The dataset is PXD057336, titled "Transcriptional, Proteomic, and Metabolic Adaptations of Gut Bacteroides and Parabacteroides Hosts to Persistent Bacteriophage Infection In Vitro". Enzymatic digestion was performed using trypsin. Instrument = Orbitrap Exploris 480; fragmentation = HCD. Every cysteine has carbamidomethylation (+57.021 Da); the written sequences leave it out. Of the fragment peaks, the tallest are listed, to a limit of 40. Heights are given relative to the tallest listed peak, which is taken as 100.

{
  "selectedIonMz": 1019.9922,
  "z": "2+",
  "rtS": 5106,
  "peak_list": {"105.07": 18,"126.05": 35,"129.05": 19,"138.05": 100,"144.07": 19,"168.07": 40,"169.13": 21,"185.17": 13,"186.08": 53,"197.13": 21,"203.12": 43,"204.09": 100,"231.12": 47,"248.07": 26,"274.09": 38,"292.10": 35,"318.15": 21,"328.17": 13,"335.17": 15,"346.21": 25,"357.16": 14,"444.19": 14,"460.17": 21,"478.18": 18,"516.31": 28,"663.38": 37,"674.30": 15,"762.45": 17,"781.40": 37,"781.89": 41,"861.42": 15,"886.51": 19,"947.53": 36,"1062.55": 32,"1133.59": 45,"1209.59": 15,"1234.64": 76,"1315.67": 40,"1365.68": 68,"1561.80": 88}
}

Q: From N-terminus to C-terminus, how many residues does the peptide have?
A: Number of residues: 19.

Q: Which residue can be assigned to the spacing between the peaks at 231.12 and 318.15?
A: The two peaks differ by 87.03; this matches serine (S), residue mass 87.03.

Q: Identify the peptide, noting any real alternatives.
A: MVSCPVMTADGQVFGLAQK
ID confidence: 0.99

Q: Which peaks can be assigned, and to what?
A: 169.13: internal PV-CO; 197.13: internal PV; 203.12: a2; 231.12: b2; 248.07: internal SC; 318.15: b3; 328.17: internal PVM; 346.21: y3; 444.19: internal VSCP; 460.17: b4-H2O; 478.18: b4; 516.31: y5; 663.38: y6; 674.30: b6; 762.45: y7; 781.40: y15(2+); 861.42: y16(2+); 947.53: y9; 1062.55: y10; 1133.59: y11; 1234.64: y12; 1365.68: y13; 1561.80: y15